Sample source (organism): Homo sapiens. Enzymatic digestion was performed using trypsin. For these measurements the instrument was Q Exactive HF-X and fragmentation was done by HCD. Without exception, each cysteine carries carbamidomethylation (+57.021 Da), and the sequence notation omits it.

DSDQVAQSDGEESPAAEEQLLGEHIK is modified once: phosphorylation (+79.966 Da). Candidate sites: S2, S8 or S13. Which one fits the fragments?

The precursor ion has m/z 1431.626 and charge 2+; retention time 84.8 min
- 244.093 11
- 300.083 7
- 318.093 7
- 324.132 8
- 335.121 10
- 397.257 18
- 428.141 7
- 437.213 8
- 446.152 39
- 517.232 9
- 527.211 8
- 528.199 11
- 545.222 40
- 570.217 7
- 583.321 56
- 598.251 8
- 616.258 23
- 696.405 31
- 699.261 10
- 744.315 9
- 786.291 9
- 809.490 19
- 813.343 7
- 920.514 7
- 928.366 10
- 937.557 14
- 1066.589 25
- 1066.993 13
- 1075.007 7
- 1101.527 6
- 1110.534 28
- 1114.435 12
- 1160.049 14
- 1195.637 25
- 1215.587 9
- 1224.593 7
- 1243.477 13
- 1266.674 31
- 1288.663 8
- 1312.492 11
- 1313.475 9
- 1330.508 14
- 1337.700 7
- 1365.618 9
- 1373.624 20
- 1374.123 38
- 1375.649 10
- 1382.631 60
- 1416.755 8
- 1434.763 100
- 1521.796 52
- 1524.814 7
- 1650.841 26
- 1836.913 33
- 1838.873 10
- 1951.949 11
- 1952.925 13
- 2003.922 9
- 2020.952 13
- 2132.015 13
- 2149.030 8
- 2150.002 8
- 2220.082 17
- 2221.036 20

The modification resides on S8; written in full, DSDQVAQS[+79.9663]DGEESPAAEEQLLGEHIK. The site that agrees with y14 at 1521.796, y15 at 1650.841 and y17 at 1836.913 is S8 and not S13. When tested against b4 at 446.152, b5 at 545.222 and b6 at 616.258, the placement at S8 holds and the placement at S2 does not.

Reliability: 99%
Peak assignments:
397.257  y3
583.321  y5
696.405  y6
809.490  y7
937.557  y8
1066.589  y9
1195.637  y10
1266.674  y11
1337.700  y12
1434.763  y13
1521.796  y14
1650.841  y15
1836.913  y17
1951.949  y18
1374.123  y25 2+
318.093  b3
446.152  b4
545.222  b5
616.258  b6
744.315  b7
920.514  y8-NH3
1416.755  y13-H2O
2020.952  y19-H3PO4
2149.030  y20-H3PO4
1075.007  y20-H3PO4 2+
1110.534  y21-H3PO4 2+
1160.049  y22-H3PO4 2+
300.083  b3-H2O
428.141  b4-H2O
527.211  b5-H2O
528.199  b5-NH3
598.251  b6-H2O
813.343  b8-H3PO4
928.366  b9-H3PO4
1114.435  b11-H3PO4
1243.477  b12-H3PO4
1330.508  b13-H3PO4
1382.631  precursor-H3PO4 2+
244.093  int. DQ
324.132  int. GEH
437.213  int. LGEH